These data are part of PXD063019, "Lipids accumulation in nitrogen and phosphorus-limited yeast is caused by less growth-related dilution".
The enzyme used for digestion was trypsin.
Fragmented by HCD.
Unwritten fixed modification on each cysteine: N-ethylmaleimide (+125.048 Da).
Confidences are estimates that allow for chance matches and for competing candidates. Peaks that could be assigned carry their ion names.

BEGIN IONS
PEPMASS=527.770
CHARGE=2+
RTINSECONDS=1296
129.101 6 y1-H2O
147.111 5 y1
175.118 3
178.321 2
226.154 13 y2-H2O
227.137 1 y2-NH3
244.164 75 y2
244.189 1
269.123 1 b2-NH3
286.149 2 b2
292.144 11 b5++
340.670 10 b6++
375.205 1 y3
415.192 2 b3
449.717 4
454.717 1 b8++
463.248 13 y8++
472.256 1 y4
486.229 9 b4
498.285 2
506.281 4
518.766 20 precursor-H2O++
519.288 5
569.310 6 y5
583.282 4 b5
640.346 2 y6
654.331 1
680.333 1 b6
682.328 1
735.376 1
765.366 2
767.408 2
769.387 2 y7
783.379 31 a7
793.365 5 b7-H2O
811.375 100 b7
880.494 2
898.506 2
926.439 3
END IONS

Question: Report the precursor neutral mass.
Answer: From (m/z − 1.00728) × 2 we get 1053.525 Da.

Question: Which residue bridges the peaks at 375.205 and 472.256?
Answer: The match is proline (P): gap 97.051, residue mass 97.053.

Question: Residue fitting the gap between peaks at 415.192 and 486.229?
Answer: They sit 71.037 apart, and that matches alanine (A) (residue mass 71.037).

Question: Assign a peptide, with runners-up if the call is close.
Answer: {"EREAPPMPK": "99%"}

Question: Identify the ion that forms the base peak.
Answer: mz=811.375; ion=b7; description=the first 7 residues (EREAPPM), charge 1+

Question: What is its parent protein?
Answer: Vacuolar membrane protein (Rt10032_c18g6037, A0A511KNS4, Rhodotorula toruloides), residues 439 to 447; it is shared, with other genes numbering 2.

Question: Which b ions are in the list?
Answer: b2, b3, b4, b5, b6, b7 and b8.

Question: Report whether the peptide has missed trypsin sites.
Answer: 1 skipped, after R2.